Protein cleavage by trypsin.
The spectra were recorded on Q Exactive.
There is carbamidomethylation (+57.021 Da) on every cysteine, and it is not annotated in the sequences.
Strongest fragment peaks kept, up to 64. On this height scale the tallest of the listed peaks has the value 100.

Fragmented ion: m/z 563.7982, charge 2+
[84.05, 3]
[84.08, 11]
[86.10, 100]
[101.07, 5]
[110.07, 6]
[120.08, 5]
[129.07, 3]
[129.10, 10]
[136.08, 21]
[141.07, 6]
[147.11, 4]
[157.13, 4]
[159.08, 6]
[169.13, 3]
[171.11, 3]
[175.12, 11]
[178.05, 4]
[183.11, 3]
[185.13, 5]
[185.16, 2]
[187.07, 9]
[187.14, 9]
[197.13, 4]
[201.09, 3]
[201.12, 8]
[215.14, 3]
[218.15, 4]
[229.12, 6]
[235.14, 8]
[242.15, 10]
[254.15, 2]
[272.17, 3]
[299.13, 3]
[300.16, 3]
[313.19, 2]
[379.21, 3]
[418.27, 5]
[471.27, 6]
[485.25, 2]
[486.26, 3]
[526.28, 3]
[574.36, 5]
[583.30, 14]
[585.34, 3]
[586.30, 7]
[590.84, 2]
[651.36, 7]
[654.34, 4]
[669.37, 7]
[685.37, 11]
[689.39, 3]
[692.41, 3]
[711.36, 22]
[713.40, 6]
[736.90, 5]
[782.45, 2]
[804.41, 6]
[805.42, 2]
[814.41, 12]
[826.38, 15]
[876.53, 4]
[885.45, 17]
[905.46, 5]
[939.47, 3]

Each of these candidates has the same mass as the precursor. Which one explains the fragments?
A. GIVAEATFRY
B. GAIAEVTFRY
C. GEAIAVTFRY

(B)

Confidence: confident, 99%
Peak assignments: 84.05 is imm. E-H2O, 86.10 is imm. L/I, 101.07 is a2, 120.08 is imm. F, 129.07 is b2, 136.08 is imm. Y, 157.13 is internal AI-CO, 183.11 is internal VT-H2O, 185.13 is internal AI, 201.09 is internal AE, 201.12 is internal VT, 229.12 is internal EV, 242.15 is b3, 313.19 is b4, 485.25 is y3, 526.28 is y9-H2O²⁺, 586.30 is y4, 685.37 is y5, 814.41 is y6, 885.45 is y7